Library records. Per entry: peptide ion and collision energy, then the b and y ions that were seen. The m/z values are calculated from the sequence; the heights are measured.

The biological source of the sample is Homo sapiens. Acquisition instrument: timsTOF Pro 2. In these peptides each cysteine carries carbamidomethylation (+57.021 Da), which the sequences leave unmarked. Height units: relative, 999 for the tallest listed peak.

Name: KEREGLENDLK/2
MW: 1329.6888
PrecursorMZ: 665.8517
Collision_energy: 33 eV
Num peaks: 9
260.197 999 y2
489.267 626 y4
543.289 489 b4
618.309 577 y5
731.393 296 y6
842.437 302 b7
1071.506 461 b9
1073.559 423 y9
1184.591 148 b10

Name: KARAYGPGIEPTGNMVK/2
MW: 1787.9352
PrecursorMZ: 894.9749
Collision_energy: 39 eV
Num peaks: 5
590.341 826 b5
647.362 962 b6
746.387 999 y7
1043.563 913 b10
1412.728 666 b14

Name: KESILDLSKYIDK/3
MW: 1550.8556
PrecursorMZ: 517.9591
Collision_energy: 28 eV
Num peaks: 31
258.145 164 b2
262.140 231 y2
333.695 254 y5^2+
343.690 305 b6^2+
345.177 172 b3
375.224 165 y3
377.211 179 y6^2+
433.753 514 y7^2+
443.748 195 b8^2+
458.261 388 b4
491.266 439 y8^2+
538.287 511 y4
547.808 432 y9^2+
571.345 111 b5
589.327 215 b10^2+
604.350 372 y10^2+
645.869 172 b11^2+
647.866 205 y11^2+
666.382 518 y5
686.372 606 b6
703.382 138 b12^2+
712.388 463 y12^2+
753.414 999 y6
799.456 146 b7
866.498 296 y7
886.488 149 b8
981.525 128 y8
1014.583 144 b9
1094.609 124 y9
1177.646 193 b10
1207.693 111 y10

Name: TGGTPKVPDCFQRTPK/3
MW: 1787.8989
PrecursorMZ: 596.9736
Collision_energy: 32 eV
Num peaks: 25
216.098 358 b3
317.146 253 b4
345.213 88 y3
468.740 255 y7^2+
526.253 190 y8^2+
542.293 216 b6
574.779 434 y9^2+
624.314 380 y10^2+
629.373 372 y5
641.362 193 b7
688.361 392 y11^2+
722.854 411 b13^2+
736.888 999 y12^2+
738.414 360 b8
773.378 213 b14^2+
776.441 68 y6
787.411 358 y13^2+
815.922 446 y14^2+
844.433 230 y15^2+
853.441 122 b9
936.472 167 y7
1051.499 292 y8
1148.552 253 y9
1160.541 156 b11
1247.620 190 y10

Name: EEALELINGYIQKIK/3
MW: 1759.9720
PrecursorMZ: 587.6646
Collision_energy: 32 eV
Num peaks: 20
259.092 758 b2
330.130 850 b3
388.292 468 y3
396.753 999 y6^2+
482.285 623 y8^2+
516.350 659 y4
538.827 730 y9^2+
595.369 808 y10^2+
629.434 836 y5
659.890 631 y11^2+
685.340 978 b6
716.432 539 y12^2+
751.951 963 y13^2+
792.498 992 y6
816.472 631 y14^2+
849.519 673 y7
963.562 850 y8
1076.646 283 y9
1189.730 836 y10
1318.773 588 y11

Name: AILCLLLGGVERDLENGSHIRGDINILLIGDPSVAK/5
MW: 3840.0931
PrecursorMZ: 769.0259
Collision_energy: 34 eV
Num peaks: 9
298.213 999 b3
501.303 630 y5
571.327 643 b5
673.352 999 y7
684.411 744 b6
786.436 382 y8
899.520 840 y9
912.488 522 b17^2+
1358.714 744 b25^2+

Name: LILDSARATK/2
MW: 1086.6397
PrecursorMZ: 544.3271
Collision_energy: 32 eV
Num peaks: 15
227.175 83 b2
248.160 47 y2
319.198 61 y3
340.259 90 b3
455.286 41 b4
475.299 104 y4
542.318 58 b5
546.336 104 y5
633.368 370 y6
748.395 812 y7
769.457 44 b7
840.494 76 b8
861.479 999 y8
941.541 85 b9
974.563 198 y9

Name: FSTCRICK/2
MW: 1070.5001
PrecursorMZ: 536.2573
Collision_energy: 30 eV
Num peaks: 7
576.329 550 y4
652.287 863 b5
736.359 483 y5
765.371 576 b6
837.407 999 y6
924.439 610 y7
925.402 593 b7

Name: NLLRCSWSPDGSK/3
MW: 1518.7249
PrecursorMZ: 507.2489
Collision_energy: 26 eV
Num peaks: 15
252.127 649 y5^2+
291.166 345 y3
406.193 63 y4
497.319 314 b4
503.246 690 y5
590.264 209 y10^2+
590.278 669 y6
646.806 999 y11^2+
657.350 267 b5
703.348 690 y12^2+
744.382 586 b6
776.357 534 y7
863.389 502 y8
930.461 136 b7
1017.493 204 b8